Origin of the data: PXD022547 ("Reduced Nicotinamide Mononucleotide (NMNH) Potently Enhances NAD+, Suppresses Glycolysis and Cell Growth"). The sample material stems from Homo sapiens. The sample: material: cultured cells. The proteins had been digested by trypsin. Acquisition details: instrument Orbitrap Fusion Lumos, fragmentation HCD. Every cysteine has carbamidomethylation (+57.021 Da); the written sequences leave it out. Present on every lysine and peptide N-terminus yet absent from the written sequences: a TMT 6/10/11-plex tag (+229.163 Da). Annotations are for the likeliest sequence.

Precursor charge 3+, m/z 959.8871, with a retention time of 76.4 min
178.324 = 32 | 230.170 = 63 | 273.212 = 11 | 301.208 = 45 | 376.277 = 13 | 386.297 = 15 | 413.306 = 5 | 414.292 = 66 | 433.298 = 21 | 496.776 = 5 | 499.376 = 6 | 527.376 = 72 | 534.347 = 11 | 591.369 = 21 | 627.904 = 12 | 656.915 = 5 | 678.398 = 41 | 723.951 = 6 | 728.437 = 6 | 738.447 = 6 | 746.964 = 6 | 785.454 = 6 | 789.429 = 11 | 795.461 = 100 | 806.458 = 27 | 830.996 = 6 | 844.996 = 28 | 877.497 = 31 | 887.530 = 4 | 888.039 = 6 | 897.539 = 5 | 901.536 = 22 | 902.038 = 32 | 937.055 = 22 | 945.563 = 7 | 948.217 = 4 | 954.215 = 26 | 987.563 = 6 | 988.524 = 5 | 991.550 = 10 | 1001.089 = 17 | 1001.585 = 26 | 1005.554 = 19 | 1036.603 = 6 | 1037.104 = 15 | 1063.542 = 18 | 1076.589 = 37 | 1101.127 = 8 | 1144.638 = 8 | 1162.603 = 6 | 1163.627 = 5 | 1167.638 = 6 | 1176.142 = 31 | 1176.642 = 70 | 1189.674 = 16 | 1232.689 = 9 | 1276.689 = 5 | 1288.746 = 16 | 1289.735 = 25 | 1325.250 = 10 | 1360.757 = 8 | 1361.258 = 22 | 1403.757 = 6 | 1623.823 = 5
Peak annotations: 795.461 is b10++; 527.376 is b3+; 1176.642 is y18++ M+1; 414.292 is b2+; 230.170 is whole tag; 301.208 is b1+; 678.398 is y5+; 1076.589 is y9+; 902.038 is b12++ M+1; 877.497 is y7+; 1176.142 is y18++; 844.996 is b11++; 806.458 is y6+; 954.215 is prec-NH3+++; 1001.585 is b14++ M+1; 937.055 is b13++; 901.536 is b12++; 591.369 is y4+; 433.298 is y2+; 1005.554 is y8+; 1001.089 is b14++; 1288.746 is y11+; 1189.674 is y10+; 1037.104 is b15++ M+1; 386.297 is a2+; 376.277 is y1+; 627.904 is b7++; 273.212 is a1+; 789.429 is y6-NH3+; 534.347 is y3+; 1232.689 is y19++; 728.437 is internal PCIK; 1036.603 is b15++; 1167.638 is y18-NH3++; 785.454 is internal PCIKG; 499.376 is a3+; 988.524 is y8-NH3+; 897.539 is b6+
Proposed sequence: AILPCIKGYDVIAQAQSGTGK [leaning, 80%]; AIIPCIKGYDVIAQAQSGTGK [doubtful, 20%]
The sequence fits with Ile and with Leu.
Precursor neutral mass: 2876.639 Da